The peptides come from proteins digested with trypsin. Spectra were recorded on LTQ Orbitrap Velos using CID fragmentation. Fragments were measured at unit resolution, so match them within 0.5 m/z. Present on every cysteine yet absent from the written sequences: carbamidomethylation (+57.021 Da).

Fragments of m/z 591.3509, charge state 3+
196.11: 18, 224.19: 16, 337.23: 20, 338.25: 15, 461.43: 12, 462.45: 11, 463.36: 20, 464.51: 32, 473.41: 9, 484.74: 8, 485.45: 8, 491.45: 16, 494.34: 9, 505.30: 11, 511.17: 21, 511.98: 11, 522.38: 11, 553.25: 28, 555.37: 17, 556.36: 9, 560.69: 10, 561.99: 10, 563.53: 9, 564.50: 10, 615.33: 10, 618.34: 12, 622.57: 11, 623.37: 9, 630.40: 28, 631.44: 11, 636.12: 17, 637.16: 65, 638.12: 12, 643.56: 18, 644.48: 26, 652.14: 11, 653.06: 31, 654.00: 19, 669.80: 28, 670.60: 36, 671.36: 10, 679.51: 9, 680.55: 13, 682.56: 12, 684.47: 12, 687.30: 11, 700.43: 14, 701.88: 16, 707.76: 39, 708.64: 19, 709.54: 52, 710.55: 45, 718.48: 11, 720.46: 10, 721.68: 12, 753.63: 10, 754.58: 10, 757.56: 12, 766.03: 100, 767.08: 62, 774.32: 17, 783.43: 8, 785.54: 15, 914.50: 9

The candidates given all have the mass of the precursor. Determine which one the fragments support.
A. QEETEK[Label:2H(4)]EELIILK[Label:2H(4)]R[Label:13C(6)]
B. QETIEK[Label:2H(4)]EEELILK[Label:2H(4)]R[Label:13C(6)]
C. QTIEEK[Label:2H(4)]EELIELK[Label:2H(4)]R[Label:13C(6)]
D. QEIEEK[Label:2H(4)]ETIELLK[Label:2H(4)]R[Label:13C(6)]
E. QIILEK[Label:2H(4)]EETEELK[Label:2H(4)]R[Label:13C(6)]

E, which is QIILEK[Label:2H(4)]EETEELK[Label:2H(4)]R[Label:13C(6)]. The matched b and y ions number 5 for A, 4 for B, 2 for C, 4 for D and 9 for E.

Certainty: 0.99
Peak identities: 555.37 [y4], 684.47 [y5], 785.54 [y6], 914.50 [y7], 522.38 [y8^2], 653.06 [y10^2], 709.54 [y11^2], 766.03 [y12^2], 494.34 [b8^2], 224.19 [b2-H2O], 337.23 [b3-H2O]